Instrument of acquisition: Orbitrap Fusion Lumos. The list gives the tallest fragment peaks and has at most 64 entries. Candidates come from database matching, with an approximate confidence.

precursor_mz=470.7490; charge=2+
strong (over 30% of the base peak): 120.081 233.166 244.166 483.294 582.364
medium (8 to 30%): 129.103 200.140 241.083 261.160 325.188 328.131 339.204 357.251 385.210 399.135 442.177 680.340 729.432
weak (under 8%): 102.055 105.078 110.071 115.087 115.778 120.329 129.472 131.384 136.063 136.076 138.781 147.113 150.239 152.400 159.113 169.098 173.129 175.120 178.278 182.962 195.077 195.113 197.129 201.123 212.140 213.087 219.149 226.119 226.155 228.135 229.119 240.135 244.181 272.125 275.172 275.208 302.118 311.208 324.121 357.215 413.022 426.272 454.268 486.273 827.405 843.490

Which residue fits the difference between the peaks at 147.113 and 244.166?
A residue mass of 97.053, that of proline (P), matches the observed gap of 97.053.

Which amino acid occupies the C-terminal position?
That is lysine (K).

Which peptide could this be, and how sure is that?
LFVGS(+79.97)IPK
Estimated confidence: 0.99

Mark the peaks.
  120.081 F immonium
  129.103 y1-H2O
  147.113 y1
  226.155 y2-H2O
  233.166 a2
  244.166 y2
  261.160 b2
  357.251 y3
  426.272 y4-H3PO4
  483.294 y5-H3PO4
  486.273 b5-H3PO4
  582.364 y6-H3PO4
  680.340 y6
  729.432 y7-H3PO4
  827.405 y7

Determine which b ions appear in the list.
b2.

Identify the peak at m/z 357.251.
m/z 357.251: y3, the last 3 residues (IPK), charge 1+.

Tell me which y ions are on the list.
y1, y2, y3, y6 and y7.